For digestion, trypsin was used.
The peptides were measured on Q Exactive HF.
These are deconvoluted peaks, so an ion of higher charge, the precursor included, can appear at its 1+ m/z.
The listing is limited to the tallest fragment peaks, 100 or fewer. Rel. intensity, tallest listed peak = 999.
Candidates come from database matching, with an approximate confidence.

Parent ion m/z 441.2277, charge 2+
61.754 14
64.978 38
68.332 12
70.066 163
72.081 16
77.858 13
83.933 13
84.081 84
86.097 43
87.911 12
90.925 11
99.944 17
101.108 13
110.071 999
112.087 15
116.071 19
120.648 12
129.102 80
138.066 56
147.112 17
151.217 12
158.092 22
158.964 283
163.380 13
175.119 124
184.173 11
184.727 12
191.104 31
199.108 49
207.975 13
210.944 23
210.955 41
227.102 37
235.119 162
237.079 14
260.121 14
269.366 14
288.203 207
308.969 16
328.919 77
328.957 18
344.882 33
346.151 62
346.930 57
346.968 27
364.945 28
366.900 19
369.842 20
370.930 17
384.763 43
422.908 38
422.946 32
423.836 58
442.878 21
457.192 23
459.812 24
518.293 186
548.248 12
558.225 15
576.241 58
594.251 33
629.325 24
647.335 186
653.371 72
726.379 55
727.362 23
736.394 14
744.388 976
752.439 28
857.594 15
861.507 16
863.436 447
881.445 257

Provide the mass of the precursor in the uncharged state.
880.441 Da, the result of (m/z minus 1.00728) times 2.

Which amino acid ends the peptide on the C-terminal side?
Arginine (R)

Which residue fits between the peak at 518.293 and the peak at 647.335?
Taking the difference yields 129.042, in agreement with glutamate (E), residue mass 129.043.

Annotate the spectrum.
70.066 [imm. P], 86.097 [imm. L/I], 110.071 [imm. H], 112.087 [imm. R-NH3], 158.092 [y1-NH3], 175.119 [y1], 199.108 [int. PE-CO], 227.102 [int. PE], 235.119 [b2], 288.203 [y2], 346.151 [b3-H2O], 457.192 [int. PETE], 518.293 [y4], 576.241 [b5-H2O], 594.251 [b5], 629.325 [y5-H2O], 647.335 [y5], 726.379 [y6-H2O], 727.362 [y6-NH3], 744.388 [y6], 881.445 [p]

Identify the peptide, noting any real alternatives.
HPETEIR
Probability correct: 99%

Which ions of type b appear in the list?
b2 and b5.